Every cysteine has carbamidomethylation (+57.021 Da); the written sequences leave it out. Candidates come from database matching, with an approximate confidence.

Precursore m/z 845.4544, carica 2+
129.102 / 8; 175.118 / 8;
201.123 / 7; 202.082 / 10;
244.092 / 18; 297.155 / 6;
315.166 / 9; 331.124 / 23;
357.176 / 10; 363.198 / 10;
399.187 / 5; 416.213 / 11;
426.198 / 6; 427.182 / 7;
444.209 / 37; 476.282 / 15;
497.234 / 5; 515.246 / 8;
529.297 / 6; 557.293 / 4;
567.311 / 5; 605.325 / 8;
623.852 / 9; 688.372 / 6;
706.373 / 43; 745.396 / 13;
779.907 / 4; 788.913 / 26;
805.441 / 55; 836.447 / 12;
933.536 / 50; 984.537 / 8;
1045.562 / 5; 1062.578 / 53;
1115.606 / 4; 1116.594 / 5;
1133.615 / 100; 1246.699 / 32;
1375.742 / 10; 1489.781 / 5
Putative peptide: ISNELAEKVTEITSR
Posterior probability: 0.99
PTMs: none | Formula: C71H124N20O27 | Mass error: -0.1 ppm | Matched intensity: 95% | Bonds covered: 13 of 14 | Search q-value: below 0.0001 | Species: Prevotella intermedia | Stretches of unproven order: T13-S14
Annotation: 175.12 is y1, 201.12 is b2, 202.08 is internal SN, 244.09 is internal NE, 297.16 is b3-H2O, 315.17 is b3, 331.12 is internal SNE, 357.18 is internal NEL, 363.20 is y3, 416.21 is a4, 426.20 is b4-H2O, 427.18 is b4-NH3, 444.21 is b4, 476.28 is y4, 529.30 is a5, 557.29 is b5, 567.31 is y10 2+, 605.33 is y5, 623.85 is y11 2+, 688.37 is y12 2+, 706.37 is y6, 745.40 is y13 2+, 779.91 is y14-H2O 2+, 788.91 is y14 2+, 805.44 is y7, 836.45 is precursor-H2O 2+, 933.54 is y8, 984.54 is b9, 1062.58 is y9, 1115.61 is y10-H2O, 1116.59 is y10-NH3, 1133.62 is y10, 1246.70 is y11, 1375.74 is y12, 1489.78 is y13

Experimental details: organism=Prevotella intermedia ATCC 25611 = DSM 20706. Conditions of this sample: strain: ATCC 25611; medium: brain-heart infusion and tryptic soy broth with hemin, vitamin K and cysteine; time: 24 h growth. Proteolysis: trypsin. Instrument: Orbitrap Fusion Lumos.